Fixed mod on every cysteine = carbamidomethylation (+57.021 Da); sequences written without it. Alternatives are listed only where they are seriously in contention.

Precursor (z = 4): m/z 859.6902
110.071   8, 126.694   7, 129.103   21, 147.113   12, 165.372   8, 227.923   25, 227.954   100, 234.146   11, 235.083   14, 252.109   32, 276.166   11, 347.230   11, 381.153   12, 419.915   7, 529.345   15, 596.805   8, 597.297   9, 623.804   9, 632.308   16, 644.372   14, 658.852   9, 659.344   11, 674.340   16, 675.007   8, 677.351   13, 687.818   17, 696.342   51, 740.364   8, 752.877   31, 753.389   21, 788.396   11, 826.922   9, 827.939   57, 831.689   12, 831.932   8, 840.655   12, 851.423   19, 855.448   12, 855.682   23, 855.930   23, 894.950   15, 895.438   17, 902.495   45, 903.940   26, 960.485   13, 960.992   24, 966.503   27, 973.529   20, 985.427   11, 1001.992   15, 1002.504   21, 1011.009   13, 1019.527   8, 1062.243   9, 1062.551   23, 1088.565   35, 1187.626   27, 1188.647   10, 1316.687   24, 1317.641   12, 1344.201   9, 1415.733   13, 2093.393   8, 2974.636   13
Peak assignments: b12^2 696.342, y8 902.495, y10 1088.565, b2 252.109, b13^2 752.877, y19^2 966.503, y11 1187.626, b17^2 903.940, y12 1316.687, b18^2 13C 960.992, b19-NH3^2 1002.504, y1-H2O 129.103, y9 973.529, b17-NH3^2 895.438, b12-NH3^2 687.818, b19^3 674.340, b11^2 632.308, b19-H2O^2 1001.992, b17-H2O^2 894.950, b2-NH3 235.083, y6 677.351, y13 1415.733, b19^2 1011.009, b18^2 960.485, b3 381.153, y1 147.113, y6-H2O 659.344, y2 234.146, b14^2 788.396, y3 347.230, b11-NH3^2 623.804, imm H 110.071
Best hit: NHEEEVRGLQAQIASSGLTVEVDAPKSQDLSK 99%
Modified residues: none
Molecular formula: C144H239N43O54
Theoretical neutral mass: 3434.7278 Da
Mass error: +1.1 ppm
Intensity explained: 54%
Neutral mass: 3434.732 Da

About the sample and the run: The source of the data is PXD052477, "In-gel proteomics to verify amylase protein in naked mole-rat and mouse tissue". Species listed for the study: Mus musculus and Heterocephalus glaber. Experimental condition: extract: in-gel tryptic digest. Protein cleavage by trypsin. The mass spectrometer used was Orbitrap Exploris 480, with HCD as the fragmentation method.